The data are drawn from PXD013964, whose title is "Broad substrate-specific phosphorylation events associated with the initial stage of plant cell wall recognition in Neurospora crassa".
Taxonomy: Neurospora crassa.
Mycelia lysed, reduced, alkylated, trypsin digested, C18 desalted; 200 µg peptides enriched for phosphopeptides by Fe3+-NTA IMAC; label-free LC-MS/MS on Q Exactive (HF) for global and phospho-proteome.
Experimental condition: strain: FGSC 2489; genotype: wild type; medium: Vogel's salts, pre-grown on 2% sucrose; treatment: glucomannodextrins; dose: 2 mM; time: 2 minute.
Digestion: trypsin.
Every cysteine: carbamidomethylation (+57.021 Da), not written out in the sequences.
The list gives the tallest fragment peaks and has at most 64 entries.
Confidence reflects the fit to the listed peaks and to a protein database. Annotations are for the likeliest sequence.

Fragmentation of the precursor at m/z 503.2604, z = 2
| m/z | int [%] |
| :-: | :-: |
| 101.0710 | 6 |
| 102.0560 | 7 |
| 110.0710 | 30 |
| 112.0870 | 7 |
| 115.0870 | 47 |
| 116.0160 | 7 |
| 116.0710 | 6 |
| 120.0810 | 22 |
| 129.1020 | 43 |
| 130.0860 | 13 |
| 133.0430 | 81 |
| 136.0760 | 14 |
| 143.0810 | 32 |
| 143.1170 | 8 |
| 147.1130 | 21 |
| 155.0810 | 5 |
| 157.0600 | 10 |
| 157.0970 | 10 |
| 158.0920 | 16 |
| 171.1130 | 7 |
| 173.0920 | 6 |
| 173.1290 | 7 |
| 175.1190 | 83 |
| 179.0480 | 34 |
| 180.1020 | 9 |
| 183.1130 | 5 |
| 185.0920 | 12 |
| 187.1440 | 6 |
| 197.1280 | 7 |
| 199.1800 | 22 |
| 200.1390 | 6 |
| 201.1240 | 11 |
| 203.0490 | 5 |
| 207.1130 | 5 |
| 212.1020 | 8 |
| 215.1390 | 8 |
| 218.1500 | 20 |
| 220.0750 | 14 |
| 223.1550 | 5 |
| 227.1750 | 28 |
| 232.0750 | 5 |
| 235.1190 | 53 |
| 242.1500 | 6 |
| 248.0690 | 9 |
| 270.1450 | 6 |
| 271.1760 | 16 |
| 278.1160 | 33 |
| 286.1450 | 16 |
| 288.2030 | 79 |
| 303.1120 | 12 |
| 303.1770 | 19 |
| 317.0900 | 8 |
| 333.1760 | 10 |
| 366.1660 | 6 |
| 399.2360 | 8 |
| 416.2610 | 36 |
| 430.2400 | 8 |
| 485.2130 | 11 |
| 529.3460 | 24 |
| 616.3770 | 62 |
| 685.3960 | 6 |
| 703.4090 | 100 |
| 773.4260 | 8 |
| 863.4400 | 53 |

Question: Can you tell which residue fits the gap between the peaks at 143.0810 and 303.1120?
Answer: The interval measures 160.0310 and matches cysteine (C) with carbamidomethylation, residue mass 160.0306.

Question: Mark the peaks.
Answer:
- 175.1190: y1 +R
- 303.1770: y2 +Q
- 416.2610: y3 +L
- 529.3460: y4 +L
- 616.3770: y5 +S
- 703.4090: y6 +S
- 863.4400: y7 +C
- 143.0810: b2 +AA
- 303.1120: b3 +C
- 158.0920: y1-NH3
- 399.2360: y3-NH3
- 685.3960: y6-H2O
- 115.0870: a2
- 101.0710: Q immonium
- 112.0870: R-NH3 immonium
- 133.0430: C(cam) immonium

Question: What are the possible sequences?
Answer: AACSSLLQR (very strong, 99%)

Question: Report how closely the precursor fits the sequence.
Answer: The error is -1.1 ppm, given a calculated m/z of 503.2609.

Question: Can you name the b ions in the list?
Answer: b2 and b3.